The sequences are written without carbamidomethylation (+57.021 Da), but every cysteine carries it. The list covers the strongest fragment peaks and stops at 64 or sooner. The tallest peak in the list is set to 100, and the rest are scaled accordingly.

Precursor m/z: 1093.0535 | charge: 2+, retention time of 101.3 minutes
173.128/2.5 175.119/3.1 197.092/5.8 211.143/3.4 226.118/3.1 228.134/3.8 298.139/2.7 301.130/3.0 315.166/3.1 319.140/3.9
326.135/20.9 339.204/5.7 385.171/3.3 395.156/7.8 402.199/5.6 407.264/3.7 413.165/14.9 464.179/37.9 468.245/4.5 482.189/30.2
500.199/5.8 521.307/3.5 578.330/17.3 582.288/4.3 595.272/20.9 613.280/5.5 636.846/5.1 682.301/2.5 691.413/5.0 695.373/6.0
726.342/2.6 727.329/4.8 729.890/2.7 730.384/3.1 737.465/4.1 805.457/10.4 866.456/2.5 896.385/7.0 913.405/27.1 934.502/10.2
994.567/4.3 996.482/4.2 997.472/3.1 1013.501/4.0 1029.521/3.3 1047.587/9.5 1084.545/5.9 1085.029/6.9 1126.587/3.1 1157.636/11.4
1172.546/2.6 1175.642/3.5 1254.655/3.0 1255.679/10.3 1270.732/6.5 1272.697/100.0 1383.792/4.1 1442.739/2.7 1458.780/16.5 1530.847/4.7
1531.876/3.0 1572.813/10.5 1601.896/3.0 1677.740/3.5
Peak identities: 407.26 = y3, 521.31 = y4, 578.33 = y5, 691.41 = y6, 805.46 = y7, 934.50 = y8, 1047.59 = y9, 1175.64 = y10, 1272.70 = y11, 636.85 = y11²⁺, 1458.78 = y12, 729.89 = y12²⁺, 1572.81 = y13, 197.09 = b2, 326.14 = b3, 413.17 = b4, 500.20 = b5, 613.28 = b6, 727.33 = b7, 913.41 = b8, 1157.64 = y10-H2O, 1255.68 = y11-NH3, 395.16 = b4-H2O, 482.19 = b5-H2O, 595.27 = b6-H2O, 896.39 = b8-NH3, 298.14 = a3, 385.17 = a4, 1084.55 = precursor-NH3²⁺, 226.12 = int(PQ), 228.13 = int(LN), 301.13 = int(NW), 315.17 = int(SLN), 319.14 = int(GNF), 339.20 = int(PQL), 402.20 = int(SSLN), 468.25 = int(PQLE), 582.29 = int(PQLEN), 695.37 = int(PQLENI)
Leading candidate: VN[Ammonia-loss]ESSLNWPQLENIGNFIK
Estimated confidence: 75%
Close rivals: anything else [25%]
Neutral mass: 2184.092 Da

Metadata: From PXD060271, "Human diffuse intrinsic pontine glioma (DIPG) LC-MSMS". The sample originates from Homo sapiens. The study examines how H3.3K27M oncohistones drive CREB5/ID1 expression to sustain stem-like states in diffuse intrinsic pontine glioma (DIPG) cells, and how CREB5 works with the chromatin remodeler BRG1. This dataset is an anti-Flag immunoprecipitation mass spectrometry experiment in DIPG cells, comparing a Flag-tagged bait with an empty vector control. Enzyme used for proteolysis: trypsin. MS2 spectra: HCD, acquired on Q Exactive HF.